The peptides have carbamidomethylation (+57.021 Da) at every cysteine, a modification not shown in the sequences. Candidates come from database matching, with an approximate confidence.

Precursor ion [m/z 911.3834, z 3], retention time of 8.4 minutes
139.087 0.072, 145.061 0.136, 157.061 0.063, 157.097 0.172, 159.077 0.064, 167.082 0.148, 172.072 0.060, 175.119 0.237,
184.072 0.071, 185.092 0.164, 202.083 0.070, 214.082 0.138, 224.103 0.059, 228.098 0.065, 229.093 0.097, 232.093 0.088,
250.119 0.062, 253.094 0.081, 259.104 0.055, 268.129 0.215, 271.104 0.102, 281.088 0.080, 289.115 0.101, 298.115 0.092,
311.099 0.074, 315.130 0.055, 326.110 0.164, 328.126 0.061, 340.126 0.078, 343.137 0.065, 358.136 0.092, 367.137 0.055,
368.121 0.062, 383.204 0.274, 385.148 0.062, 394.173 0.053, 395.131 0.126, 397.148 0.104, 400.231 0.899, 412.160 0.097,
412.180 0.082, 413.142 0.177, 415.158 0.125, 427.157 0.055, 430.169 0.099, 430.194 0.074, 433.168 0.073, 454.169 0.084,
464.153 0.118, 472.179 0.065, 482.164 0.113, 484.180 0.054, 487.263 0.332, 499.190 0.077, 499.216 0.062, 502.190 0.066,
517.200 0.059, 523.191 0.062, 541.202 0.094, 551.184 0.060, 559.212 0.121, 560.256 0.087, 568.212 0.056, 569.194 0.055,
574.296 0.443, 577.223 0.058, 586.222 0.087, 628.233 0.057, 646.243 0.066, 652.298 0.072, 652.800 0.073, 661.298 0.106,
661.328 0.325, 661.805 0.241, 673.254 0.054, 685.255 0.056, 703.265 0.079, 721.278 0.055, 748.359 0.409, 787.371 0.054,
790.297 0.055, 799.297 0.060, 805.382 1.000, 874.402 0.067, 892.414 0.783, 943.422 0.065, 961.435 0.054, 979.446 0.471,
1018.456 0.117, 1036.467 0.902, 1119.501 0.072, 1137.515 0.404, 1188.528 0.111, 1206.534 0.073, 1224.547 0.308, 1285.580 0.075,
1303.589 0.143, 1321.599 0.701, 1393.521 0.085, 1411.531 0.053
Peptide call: GGGGNSSSSGSGSGSGSGSPSTGSSGSSSSPGAR, almost certain, 99%
Elemental formula: C99H162N38O53 | Calculated mass: 2731.1149 Da | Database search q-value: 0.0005 | Protein: Aspartyl/asparaginyl beta-hydroxylase (Asph, Q8BSY0)
Annotation: 175.119 (y1); 400.231 (y4); 487.263 (y5); 574.296 (y6); 661.328 (y7); 748.359 (y8); 805.382 (y9); 892.414 (y10); 979.446 (y11); 1036.467 (y12); 1137.515 (y13); 1224.547 (y14); 1321.599 (y15); 661.298 (y15^2); 172.072 (b3); 229.093 (b4); 343.137 (b5); 430.169 (b6); 517.200 (b7); 1411.531 (b19); 383.204 (y4-17); 787.371 (y9-18); 874.402 (y10-18); 961.435 (y11-18); 1018.456 (y12-18); 1119.501 (y13-18); 560.256 (y13-18^2); 1206.534 (y14-18); 1303.589 (y15-18); 652.298 (y15-18^2); 326.110 (b5-17); 412.160 (b6-18); 413.142 (b6-17); 499.190 (b7-18); 586.222 (b8-18); 673.254 (b9-18); 1393.521 (b19-18); 145.061 (internal SG); 157.097 (internal SP-28); 159.077 (internal TG); 167.082 (internal SP-18); 184.072 (internal NS-18); 185.092 (internal SP); 202.083 (internal NS); 214.082 (internal SSG-18); 232.093 (internal SSG); 259.104 (internal GNS); 271.104 (internal NSS-18); 289.115 (internal NSS); 430.194 (internal PSTGS); 652.800 (y15-18^2 iso1)

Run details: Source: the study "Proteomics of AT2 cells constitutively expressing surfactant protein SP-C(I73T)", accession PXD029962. Sample species: Mus musculus. Recorded for this sample: strain: C57BL/6J; material: isolated lung alveolar type 2 cells; genotype: Sftpc I73T knock-in (I73T/CreERT). The protease used was trypsin. The spectra come from Q Exactive HF, and fragmentation was by HCD.